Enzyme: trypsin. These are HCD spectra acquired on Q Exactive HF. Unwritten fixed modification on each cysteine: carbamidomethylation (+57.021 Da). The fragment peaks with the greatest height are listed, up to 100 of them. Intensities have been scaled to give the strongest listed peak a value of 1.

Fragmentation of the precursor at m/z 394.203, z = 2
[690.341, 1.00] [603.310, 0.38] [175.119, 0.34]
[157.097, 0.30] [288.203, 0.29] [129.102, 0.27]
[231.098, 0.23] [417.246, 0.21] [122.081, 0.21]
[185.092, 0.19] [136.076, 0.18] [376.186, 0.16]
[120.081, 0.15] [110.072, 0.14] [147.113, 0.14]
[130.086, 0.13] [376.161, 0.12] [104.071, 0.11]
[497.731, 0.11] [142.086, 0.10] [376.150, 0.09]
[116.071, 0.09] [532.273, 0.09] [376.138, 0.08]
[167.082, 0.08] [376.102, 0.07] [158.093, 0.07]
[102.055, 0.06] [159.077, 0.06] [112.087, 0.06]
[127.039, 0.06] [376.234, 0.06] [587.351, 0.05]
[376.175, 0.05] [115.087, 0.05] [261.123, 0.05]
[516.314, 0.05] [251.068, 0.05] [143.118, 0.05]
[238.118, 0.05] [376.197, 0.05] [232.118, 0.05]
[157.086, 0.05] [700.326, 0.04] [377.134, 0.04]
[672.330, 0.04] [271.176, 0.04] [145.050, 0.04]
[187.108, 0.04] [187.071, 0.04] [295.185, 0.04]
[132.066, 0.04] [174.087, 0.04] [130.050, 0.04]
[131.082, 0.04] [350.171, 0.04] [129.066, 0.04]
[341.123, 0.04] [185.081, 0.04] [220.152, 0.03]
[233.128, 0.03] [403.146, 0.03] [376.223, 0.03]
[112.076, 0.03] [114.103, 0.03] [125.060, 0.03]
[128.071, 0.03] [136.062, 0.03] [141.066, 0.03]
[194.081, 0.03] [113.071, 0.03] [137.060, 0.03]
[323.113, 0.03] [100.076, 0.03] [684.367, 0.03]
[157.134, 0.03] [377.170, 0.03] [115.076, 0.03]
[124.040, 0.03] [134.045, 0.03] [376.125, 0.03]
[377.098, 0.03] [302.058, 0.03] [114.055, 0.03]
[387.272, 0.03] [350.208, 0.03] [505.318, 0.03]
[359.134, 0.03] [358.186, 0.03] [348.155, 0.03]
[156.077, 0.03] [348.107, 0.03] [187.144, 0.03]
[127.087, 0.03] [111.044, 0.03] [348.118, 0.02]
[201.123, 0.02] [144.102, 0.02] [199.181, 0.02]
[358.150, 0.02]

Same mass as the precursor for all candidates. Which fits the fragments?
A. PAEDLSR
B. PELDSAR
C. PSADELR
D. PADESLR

C; PSADELR.

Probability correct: 99%
Assignments: 690.341 -> y6, 603.310 -> y5, 175.119 -> y1, 157.097 -> a2, 288.203 -> y2, 417.246 -> y3, 185.092 -> b2, 532.273 -> y4, 167.082 -> b2-H2O, 158.093 -> y1-NH3, 102.055 -> imm E, 112.087 -> imm R-NH3, 238.118 -> b3-H2O, 672.330 -> y6-H2O, 271.176 -> y2-NH3, 403.146 -> int SADE